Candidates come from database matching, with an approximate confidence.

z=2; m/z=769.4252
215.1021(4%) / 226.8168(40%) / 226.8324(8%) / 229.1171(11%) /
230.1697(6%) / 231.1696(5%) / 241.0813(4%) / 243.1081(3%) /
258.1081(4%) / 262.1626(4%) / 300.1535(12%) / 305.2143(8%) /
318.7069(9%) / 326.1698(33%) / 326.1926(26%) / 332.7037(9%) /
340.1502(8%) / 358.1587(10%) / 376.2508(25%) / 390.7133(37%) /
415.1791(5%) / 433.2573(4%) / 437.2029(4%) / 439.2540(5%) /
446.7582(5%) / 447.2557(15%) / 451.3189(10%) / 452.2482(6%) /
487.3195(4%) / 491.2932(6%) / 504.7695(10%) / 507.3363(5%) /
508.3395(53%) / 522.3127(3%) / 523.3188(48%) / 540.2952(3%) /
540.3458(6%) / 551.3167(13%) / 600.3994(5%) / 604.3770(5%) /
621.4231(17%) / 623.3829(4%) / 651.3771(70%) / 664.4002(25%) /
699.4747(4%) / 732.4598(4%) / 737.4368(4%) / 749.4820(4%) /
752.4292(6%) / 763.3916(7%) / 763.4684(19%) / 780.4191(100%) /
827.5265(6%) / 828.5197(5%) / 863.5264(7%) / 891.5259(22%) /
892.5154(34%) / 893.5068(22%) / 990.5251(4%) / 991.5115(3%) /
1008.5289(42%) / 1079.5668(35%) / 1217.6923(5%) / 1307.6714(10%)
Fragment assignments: b4 (780.4191), b3 (651.3771), b2 (523.3188), b6 (1008.5289), b7 (1079.5668), b1 (376.2508), b5 (893.5068), internal LN(deam)A (300.1535), internal ELN(deam) (358.1587), b9 (1307.6714), internal ELN(deam)-18 (340.1502), cleaved tag (305.2143), b4-17 (763.3916), a4 (752.4292), y2 (231.1696), internal N(deam)AID (415.1791), a3 (623.3829), b6-18 (990.5251), b6-17 (991.5115)
Proposed peptide: (tmtpro)-AFQELN(deam)AIDVL
Conf.: 99%
Molecular formula: C64[13C]7H113N13[15N]2O22
Intensity explained: 45%
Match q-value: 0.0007
Measured neutral mass: 1536.836 Da
Stretches of unproven order: I8-D9, V10-L11

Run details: Enzyme: trypsin. Measured on Orbitrap Fusion Lumos.